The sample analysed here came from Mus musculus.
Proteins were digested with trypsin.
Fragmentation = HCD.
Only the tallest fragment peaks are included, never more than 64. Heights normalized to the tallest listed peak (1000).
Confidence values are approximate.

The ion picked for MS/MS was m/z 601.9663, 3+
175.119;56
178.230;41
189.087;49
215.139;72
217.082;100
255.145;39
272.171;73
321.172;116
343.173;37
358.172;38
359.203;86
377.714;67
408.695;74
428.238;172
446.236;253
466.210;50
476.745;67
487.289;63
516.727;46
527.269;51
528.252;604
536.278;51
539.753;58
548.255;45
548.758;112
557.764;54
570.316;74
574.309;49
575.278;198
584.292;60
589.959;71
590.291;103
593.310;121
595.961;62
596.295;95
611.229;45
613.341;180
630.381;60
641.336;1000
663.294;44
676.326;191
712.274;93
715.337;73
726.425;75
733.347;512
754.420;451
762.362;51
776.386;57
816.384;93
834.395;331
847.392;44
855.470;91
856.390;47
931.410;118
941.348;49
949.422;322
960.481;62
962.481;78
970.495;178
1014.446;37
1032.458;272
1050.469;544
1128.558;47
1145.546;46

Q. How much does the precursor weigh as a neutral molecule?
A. Computed: 1802.877 Da. Method: (m/z − 1.00728) × 3.

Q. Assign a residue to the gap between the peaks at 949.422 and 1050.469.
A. The observed gap, 101.047, agrees with the residue mass of threonine (T), 101.048.

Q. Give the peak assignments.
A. 641.336 b6+, 528.252 b5+, 1050.469 y10+, 733.347 y7+, 754.420 b7+, 834.395 y8+, 949.422 y9+, 1032.458 y10-H2O+, 446.236 y4+, 575.278 y5+, 676.326 y6+, 613.341 a6+, 970.495 b9+, 428.238 b8++, 931.410 y9-H2O+, 321.172 b6++, 217.082 internal TD, 596.295 precursor-NH3+++, 816.384 y8-H2O+, 855.470 b8+, 359.203 y3+, 726.425 a7+, 408.695 y8-H2O++, 272.171 y2+, 715.337 y7-H2O+, 215.139 internal LT, 377.714 b7++, 476.745 b9-H2O++, 595.961 precursor-H2O+++, 175.119 y1+, 527.269 b10-H2O++, 536.278 b10++, 466.210 y9-H2O++, 189.087 internal TD-CO, 1128.558 b11+, 1145.546 y11-H2O+, 255.145 y2-NH3+, 358.172 y7-H2O++, 343.173 b3+

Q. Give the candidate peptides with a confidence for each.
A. {"RADANLLTDTGTESSPR": "99%"}

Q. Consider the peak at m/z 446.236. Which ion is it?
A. The peak at m/z 446.236 belongs to y4+, i.e. the last 4 residues (SSPR), charge 1+.